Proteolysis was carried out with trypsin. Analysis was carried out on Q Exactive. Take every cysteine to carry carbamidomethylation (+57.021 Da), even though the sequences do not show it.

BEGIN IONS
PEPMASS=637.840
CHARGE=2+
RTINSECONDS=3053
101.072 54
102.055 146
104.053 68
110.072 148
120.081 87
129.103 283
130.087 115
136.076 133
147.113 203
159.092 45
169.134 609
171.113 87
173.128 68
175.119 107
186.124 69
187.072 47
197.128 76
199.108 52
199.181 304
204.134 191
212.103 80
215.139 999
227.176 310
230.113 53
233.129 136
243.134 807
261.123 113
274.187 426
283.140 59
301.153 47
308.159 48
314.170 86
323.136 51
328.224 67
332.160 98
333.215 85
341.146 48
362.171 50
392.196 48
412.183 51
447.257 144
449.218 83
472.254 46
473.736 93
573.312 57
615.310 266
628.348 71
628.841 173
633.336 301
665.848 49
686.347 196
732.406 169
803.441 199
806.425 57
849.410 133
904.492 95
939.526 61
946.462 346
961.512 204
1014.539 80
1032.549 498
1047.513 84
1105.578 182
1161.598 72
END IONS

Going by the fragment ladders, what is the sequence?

In neutral form, the 2+ precursor at m/z 637.840 has a mass of 1273.665 Da.

y series, read from the C-terminus, starting from water plus a proton (19.018):
y1 147.113: +128.095 = K
y3 333.215: +186.102 = perhaps S + V (order unknown)
y4 447.257: +114.042 = N
y5 633.336: +186.079 = W
y6 732.406: +99.070 = V
y7 803.441: +71.035 = A
y8 904.492: +101.051 = T
y9 961.512: +57.020 = G
y10 1032.549: +71.037 = A
y11 1161.598: +129.049 = E
From: last y ion; to: whole peptide (MH+); difference: 113.07 = L/I

b ions read from the N-terminal end; the starting point is a proton (1.007):
b2 243.134: +242.127 = perhaps E + L/I, or K + N (order unknown)
b3 314.170: +71.036 = A

Combined: LEAGTAVWN<gap 186.102>K. These steps give only the mass of each gap. Each L may be isoleucine.

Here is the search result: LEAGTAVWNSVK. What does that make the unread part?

186.102 = SV (calculated 186.100)
Peptide mass: 1273.667 Da (calculated).

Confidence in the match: firm
Matched peaks: {"imm E": 102.055, "y1-H2O": 129.103, "y1-NH3": 130.087, "y1": 147.113, "imm W": 159.092, "int AV": 171.113, "int AGT-H2O": 212.103, "a2": 215.139, "int AGT": 230.113, "b2": 243.134, "int NSV-H2O": 283.140, "int NSV": 301.153, "b3": 314.170, "y3": 333.215, "y4": 447.257, "y9-H2O²⁺": 472.254, "p-H2O²⁺": 628.841, "y5": 633.336, "y6": 732.406, "y7": 803.441, "y8": 904.492, "y9": 961.512, "y10-H2O": 1014.539, "y10": 1032.549, "y11": 1161.598}